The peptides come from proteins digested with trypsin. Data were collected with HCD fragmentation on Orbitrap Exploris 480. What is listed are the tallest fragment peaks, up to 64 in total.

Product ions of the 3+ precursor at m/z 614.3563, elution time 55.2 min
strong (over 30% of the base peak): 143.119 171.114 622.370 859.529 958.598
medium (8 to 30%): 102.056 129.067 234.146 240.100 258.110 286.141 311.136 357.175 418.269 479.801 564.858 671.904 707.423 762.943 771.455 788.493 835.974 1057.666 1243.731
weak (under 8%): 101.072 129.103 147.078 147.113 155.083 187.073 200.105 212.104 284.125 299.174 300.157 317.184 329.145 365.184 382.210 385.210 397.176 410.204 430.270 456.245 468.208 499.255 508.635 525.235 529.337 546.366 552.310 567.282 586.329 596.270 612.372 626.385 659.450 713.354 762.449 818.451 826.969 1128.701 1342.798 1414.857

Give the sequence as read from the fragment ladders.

The 3+ precursor ion, m/z 614.3563, has neutral mass 1840.047 Da.

Here is the y series, read from the C-terminus and starting from water plus a proton (19.018):
y1 147.113: +128.095 = K
y2 234.146: +87.033 = S
y4 418.269: +184.123 = perhaps A + L/I (order unknown)
y5 546.366: +128.097 = K
y6 659.450: +113.084 = L/I
y7 788.493: +129.043 = E
y8 859.529: +71.036 = A
y9 958.598: +99.069 = V
y10 1057.666: +99.068 = V
y11 1128.701: +71.035 = A
y12 1243.731: +115.030 = D
y13 1342.798: +99.067 = V
The whole peptide (MH+) lies 498.26 above the last y ion, matching an open gap

b ions in order from the N-terminus, measured from a proton (1.007):
b2 171.114: +170.107 = perhaps A + V, or G + L/I (order unknown)
b3 300.157: +129.043 = E
b5 499.255: +199.098 = perhaps A + Q (order unknown)
b7 713.354: +214.099 = perhaps D + V (order unknown)

That gives [170.107]E[199.098]VDAVVAELK[184.123]SK; these steps do not settle the rest. Mass does not tell L from I, so L stands for either.

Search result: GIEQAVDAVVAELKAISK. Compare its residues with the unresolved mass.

- GI: calculated 170.106, observed 170.107
- QA: calculated 199.096, observed 199.098
- AI: calculated 184.121, observed 184.123
Calculated mass 1840.031 Da; observed 1840.047 Da.

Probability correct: 0.99
Ions assigned:
101.072  Q immonium
102.056  E immonium
129.103  y1-H2O
143.119  a2
147.113  y1
171.114  b2
187.073  internal DA
200.105  internal QA
234.146  y2
240.100  internal EQ-H2O
258.110  internal EQ
286.141  internal AVD
299.174  internal QAV
300.157  b3
311.136  internal EQA-H2O
329.145  internal EQA
385.210  internal VDAV
410.204  b4-H2O
418.269  y4
430.270  y8++
479.801  y9++
499.255  b5
529.337  y10++
546.366  y5
564.858  y11++
622.370  y12++
659.450  y6
671.904  y13++
707.423  y14++
713.354  b7
762.449  y15-H2O++
762.943  y15-NH3++
771.455  y15++
788.493  y7
826.969  y16-H2O++
835.974  y16++
859.529  y8
958.598  y9
1057.666  y10
1128.701  y11
1243.731  y12
1342.798  y13